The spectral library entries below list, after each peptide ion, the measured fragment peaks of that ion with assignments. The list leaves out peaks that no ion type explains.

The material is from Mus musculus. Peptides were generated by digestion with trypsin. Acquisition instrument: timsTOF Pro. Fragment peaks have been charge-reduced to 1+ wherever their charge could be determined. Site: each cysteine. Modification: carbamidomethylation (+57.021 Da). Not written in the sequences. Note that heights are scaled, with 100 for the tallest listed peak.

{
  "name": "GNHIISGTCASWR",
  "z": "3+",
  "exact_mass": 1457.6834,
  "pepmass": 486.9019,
  "Mz": [274.118,281.133,291.119,292.103,309.129,340.149,361.197,381.697,405.190,422.214,448.228,470.715,480.894,510.237,519.266,535.297,567.267,604.322,605.306,661.338,662.271,662.330,679.294,679.349,780.347,780.400,924.388],
  "abundance": [3,3,6,4,17,4,5,9,5,24,55,4,4,6,82,19,5,7,5,8,15,4,100,13,11,3,6],
  "ion": ["SW internal","a3","b3-H2O","b3-NH3","b3","y5++","y2","b8-H2O++","b4-NH3","b4","y3","b9++","precursor-H2O+++","y9-H2O++","y4","b5","y10-NH3++","b6-H2O","b6-NH3","b7-H2O","y5-NH3","b7-NH3","y5","b7","y6","b8","y8"]
}
P(correct): 0.99

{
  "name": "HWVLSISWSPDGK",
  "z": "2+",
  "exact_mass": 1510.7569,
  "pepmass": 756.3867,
  "Mz": [296.149,324.144,405.202,416.212,423.213,503.246,536.295,605.315,623.333,689.322,718.399,736.412,776.356,805.434,823.447,889.441,1089.557,1096.557,1188.625,1374.702,1511.761],
  "abundance": [4,8,2,7,4,5,3,1,1,1,1,1,5,1,1,1,5,2,7,3,100],
  "ion": ["a2","b2","b3-H2O","y4","b3","y5","b4","b5-H2O","b5","y6","b6-H2O","b6","y7","b7-H2O","b7","y8","y10","b9","y11","y12","precursor"]
}
P(correct): 0.99

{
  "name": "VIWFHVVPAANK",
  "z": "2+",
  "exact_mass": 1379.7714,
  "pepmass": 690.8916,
  "Mz": [237.132,261.155,285.134,332.191,336.203,354.174,399.236,403.230,471.212,483.257,491.773,500.281,570.279,599.352,655.367,683.366,698.418,782.432,818.443,835.475,881.501,982.542,1049.597,1151.602,1168.623,1281.708,1380.772],
  "abundance": [1,3,1,3,3,2,4,1,4,4,2,21,5,8,6,11,11,13,2,21,12,6,1,5,28,9,100],
  "ion": ["HV internal","y2","FH internal","y3","HVV internal","PAAN internal","b3","y4","WFH internal","y5-NH3","y9++","y5","WFHV internal","y6","a5","b5","y7","b6","y8-NH3","y8","b7","y9","b9","y10-NH3","y10","y11","precursor"]
}
P(correct): 0.99

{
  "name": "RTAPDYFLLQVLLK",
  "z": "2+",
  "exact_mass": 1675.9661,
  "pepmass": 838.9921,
  "Mz": [472.347,541.270,704.334,851.402,964.485,1077.573,1205.629,1304.696,1417.780,1676.969],
  "abundance": [1,2,1,3,5,5,5,6,1,100],
  "ion": ["y4","b5","b6","b7","b8","b9","b10","b11","b12","precursor"]
}
P(correct): 0.99

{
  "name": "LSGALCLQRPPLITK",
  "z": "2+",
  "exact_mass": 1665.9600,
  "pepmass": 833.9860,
  "Mz": [500.269,602.293,668.432,824.533,952.588,999.536,1225.713,1278.728,1306.727,1338.786,1409.822,1419.808,1449.822,1466.848,1520.858,1553.879,1666.963],
  "abundance": [1,2,7,3,4,4,1,2,5,2,2,3,1,5,2,4,100],
  "ion": ["b9++","b6","y6","y7","y8","b9","y10","a12","b12","y11","y12","b13","y13-NH3","y13","b14","y14","precursor"]
}
P(correct): 0.99